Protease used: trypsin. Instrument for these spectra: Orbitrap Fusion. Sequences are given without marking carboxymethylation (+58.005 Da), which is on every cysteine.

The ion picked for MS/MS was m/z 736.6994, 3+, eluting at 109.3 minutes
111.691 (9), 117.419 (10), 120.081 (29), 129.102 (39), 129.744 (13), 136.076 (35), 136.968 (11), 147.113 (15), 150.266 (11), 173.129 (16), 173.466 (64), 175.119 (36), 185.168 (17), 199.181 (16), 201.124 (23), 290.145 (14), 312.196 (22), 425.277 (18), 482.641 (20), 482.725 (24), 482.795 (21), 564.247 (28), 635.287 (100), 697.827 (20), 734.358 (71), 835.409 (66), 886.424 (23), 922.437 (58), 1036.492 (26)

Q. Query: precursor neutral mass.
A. By the relation M = (m/z − 1.00728) × 3, M is 2207.076 Da.

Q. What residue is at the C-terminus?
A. Arginine (R)

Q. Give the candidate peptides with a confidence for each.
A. TPLLSSLSATSNNSTVACIDR [99%]

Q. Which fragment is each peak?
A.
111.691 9 ?
117.419 10 ?
120.081 29 ?
129.102 39 ?
129.744 13 ?
136.076 35 ?
136.968 11 ?
147.113 15 ?
150.266 11 ?
173.129 16 LS-CO internal
173.466 64 ?
175.119 36 y1
185.168 17 ?
199.181 16 ?
201.124 23 LS internal
290.145 14 y2
312.196 22 b3
425.277 18 b4
482.641 20 ?
482.725 24 ?
482.795 21 ?
564.247 28 y4
635.287 100 y5
697.827 20 ?
734.358 71 y6
835.409 66 y7
886.424 23 ?
922.437 58 y8
1036.492 26 y9

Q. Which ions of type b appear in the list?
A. b3 and b4.